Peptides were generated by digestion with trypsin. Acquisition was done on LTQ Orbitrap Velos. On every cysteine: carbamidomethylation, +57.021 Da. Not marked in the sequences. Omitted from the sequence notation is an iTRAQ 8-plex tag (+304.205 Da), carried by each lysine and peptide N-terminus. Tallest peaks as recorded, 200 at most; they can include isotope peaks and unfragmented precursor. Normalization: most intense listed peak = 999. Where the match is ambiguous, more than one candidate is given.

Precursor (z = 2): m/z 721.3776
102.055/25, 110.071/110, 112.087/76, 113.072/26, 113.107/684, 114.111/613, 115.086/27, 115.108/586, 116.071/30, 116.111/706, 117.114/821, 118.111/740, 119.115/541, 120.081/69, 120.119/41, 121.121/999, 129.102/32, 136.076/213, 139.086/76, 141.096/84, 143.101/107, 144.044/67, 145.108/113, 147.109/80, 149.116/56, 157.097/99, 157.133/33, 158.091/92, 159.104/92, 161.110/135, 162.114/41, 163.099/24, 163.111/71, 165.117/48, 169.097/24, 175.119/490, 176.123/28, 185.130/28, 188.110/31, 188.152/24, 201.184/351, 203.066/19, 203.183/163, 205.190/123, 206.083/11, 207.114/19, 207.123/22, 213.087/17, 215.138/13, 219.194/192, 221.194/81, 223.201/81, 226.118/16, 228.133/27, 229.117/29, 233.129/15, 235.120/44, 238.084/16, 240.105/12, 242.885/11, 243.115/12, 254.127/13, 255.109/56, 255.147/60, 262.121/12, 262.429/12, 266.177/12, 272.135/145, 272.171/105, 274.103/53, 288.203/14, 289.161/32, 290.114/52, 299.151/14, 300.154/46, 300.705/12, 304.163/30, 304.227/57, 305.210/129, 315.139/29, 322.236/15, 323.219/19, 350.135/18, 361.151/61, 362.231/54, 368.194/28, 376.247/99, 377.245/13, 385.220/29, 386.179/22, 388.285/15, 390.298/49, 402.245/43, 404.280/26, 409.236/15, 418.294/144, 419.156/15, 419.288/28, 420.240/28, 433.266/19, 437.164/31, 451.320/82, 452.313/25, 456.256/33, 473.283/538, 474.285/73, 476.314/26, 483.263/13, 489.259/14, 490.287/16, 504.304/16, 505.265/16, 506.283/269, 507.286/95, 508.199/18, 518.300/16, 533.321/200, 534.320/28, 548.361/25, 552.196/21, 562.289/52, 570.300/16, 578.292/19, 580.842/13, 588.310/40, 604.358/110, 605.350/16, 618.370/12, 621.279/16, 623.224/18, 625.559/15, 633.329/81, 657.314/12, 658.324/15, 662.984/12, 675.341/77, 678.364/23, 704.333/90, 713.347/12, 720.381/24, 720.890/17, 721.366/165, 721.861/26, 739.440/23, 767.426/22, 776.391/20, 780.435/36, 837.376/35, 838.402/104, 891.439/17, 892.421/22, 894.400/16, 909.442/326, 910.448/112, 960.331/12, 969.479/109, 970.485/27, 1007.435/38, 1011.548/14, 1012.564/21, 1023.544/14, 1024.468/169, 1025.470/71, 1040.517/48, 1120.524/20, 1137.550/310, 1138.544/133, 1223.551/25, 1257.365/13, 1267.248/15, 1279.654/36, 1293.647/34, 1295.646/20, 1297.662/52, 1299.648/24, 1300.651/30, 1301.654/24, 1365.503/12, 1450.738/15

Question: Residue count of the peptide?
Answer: It has 10 residues.

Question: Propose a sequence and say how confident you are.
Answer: LDAYSDALNR (99%)

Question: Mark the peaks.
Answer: y1 +R (175.12), y2 +N (289.16), y3 +L (402.25), y4 +A (473.28), y5 +D (588.31), y6 +S (675.34), y7 +Y (838.40), y8 +A (909.44), y9 +D (1024.47), b1 +L (418.29), b2 +D (533.32), b3 +A (604.36), b4 +Y (767.43), b6 +SD (969.48), b7 +A (1040.52), y1-NH3 (158.09), y2-NH3 (272.14), y3-NH3 (385.22), y4-NH3 (456.26), y5-H2O (570.30), y8-H2O (891.44), y8-NH3 (892.42), y9-NH3 (1007.44), a1 (390.30), SDA internal (274.10), DAL internal (300.15), DAY internal (350.14), DAYS internal (437.16), immonium R-NH3 (112.09), immonium Y (136.08), tag ion (305.21), reporter (113.11), reporter (114.11), reporter (115.11), reporter (116.11), reporter (117.11), reporter (118.11), reporter (119.12), reporter (120.12), reporter (121.12), y1 iso1 (176.12), y4 iso1 (474.29), b2 iso1 (534.32), y8 iso1 (910.45), b6 iso1 (970.49), y9 iso1 (1025.47)

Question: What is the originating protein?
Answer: UTP-monosaccharide-1-phosphate uridylyltransferase (PHATRDRAFT_54493, B7FZ25), residues 361 to 370.

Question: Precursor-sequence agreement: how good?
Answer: The calculated value is m/z 721.3831, and the resulting error is -7.6 ppm.

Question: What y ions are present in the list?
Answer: y1, y2, y3, y4, y5, y6, y7, y8 and y9.

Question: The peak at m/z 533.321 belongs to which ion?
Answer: m/z 533.321 is identified as b2, representing the first 2 residues (LD), charge 1+.